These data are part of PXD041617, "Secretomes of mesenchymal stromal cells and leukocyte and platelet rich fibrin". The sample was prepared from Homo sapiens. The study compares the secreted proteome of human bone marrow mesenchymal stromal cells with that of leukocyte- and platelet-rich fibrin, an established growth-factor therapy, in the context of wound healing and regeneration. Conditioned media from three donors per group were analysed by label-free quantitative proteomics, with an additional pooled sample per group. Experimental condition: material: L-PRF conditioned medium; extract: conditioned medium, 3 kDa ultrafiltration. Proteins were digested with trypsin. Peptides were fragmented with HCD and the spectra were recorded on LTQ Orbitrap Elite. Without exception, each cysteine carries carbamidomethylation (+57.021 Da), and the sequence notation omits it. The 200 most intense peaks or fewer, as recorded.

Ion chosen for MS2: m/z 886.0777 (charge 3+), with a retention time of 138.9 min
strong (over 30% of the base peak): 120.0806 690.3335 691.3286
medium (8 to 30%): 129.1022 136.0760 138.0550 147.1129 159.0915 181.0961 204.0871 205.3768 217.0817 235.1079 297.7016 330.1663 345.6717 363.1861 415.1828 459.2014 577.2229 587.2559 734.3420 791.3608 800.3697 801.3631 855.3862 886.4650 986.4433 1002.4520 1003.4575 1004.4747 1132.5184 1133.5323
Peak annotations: 690.3335 = y6, 120.0806 = imm F, 1003.4575 = y9, 801.3631 = y7-NH3, 1132.5184 = y10, 363.1861 = y3, 217.0817 = b2, 415.1828 = int PTES, 147.1129 = y1, 800.3697 = y7-H2O, 1002.4520 = b9, 330.1663 = b3, 986.4433 = y9-NH3, 129.1022 = y1-H2O, 855.3862 = b8, 345.6717 = y6(2+), 459.2014 = b4, 587.2559 = b5
Candidate: TDLEQGPNFFLDFENAQPTESEK
Confidence in the match: very strong
PTMs: none
Chemical formula: C117H170N28O43
Calculated mass: 2655.1977 Da
Precursor mass error: +5.1 ppm
Cleavages seen: 11 of 22
Species: Homo sapiens
Order taken from the database: T1-D2, G6-N8, F10-F13, N15-Q17, P18-E20, S21-E22